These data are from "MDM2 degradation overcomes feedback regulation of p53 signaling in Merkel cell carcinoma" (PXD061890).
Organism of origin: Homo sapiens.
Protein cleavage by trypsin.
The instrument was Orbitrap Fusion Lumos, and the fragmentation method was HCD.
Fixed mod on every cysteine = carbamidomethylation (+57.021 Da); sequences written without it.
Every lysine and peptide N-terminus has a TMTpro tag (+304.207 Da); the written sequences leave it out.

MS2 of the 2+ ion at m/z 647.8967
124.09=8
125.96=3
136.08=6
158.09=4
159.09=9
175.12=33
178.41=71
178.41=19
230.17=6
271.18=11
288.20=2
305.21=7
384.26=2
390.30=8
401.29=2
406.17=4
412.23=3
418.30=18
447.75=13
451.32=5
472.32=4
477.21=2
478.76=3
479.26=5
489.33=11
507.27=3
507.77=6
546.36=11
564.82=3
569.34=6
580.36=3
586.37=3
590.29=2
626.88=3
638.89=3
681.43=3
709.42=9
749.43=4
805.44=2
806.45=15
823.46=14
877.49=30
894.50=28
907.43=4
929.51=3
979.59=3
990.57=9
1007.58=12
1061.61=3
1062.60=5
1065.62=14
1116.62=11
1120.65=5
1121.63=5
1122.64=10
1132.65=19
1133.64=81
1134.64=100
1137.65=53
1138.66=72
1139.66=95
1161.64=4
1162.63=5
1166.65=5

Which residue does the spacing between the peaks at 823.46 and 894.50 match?
Taking the difference yields 71.04, in agreement with alanine (A), residue mass 71.04.

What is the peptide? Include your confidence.
LAGYNALLR
Estimated confidence: very high, 99%
Not ruled out: none found

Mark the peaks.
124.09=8 [unknown]
125.96=3 [unknown]
136.08=6 [immonium Y]
158.09=4 [y_1-NH3]
159.09=9 [unknown]
175.12=33 [y_1]
178.41=71 [unknown]
178.41=19 [unknown]
230.17=6 [unknown]
271.18=11 [y_2-NH3]
288.20=2 [y_2]
305.21=7 [intact tag]
384.26=2 [y_3-NH3]
390.30=8 [a_1]
401.29=2 [y_3]
406.17=4 [internal AGYN]
412.23=3 [unknown]
418.30=18 [b_1]
447.75=13 [unknown]
451.32=5 [unknown]
472.32=4 [y_4]
477.21=2 [unknown]
478.76=3 [unknown]
479.26=5 [unknown]
489.33=11 [b_2]
507.27=3 [unknown]
507.77=6 [unknown]
546.36=11 [b_3]
564.82=3 [unknown]
569.34=6 [y_5-NH3]
580.36=3 [unknown]
586.37=3 [y_5]
590.29=2 [unknown]
626.88=3 [unknown]
638.89=3 [parent-H2O²⁺]
681.43=3 [a_4]
709.42=9 [b_4]
749.43=4 [y_6]
805.44=2 [unknown]
806.45=15 [y_7]
823.46=14 [b_5]
877.49=30 [y_8]
894.50=28 [b_6]
907.43=4 [unknown]
929.51=3 [unknown]
979.59=3 [a_7]
990.57=9 [unknown]
1007.58=12 [b_7]
1061.61=3 [unknown]
1062.60=5 [unknown]
1065.62=14 [unknown]
1116.62=11 [unknown]
1120.65=5 [unknown]
1121.63=5 [unknown]
1122.64=10 [unknown]
1132.65=19 [unknown]
1133.64=81 [unknown]
1134.64=100 [unknown]
1137.65=53 [unknown]
1138.66=72 [unknown]
1139.66=95 [unknown]
1161.64=4 [unknown]
1162.63=5 [unknown]
1166.65=5 [unknown]

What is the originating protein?
MBT domain-containing protein 1 (MBTD1, Q05BQ5), residues 200 to 208.

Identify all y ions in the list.
y1, y2, y3, y4, y5, y6, y7 and y8.

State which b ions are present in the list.
b1, b2, b3, b4, b5, b6 and b7.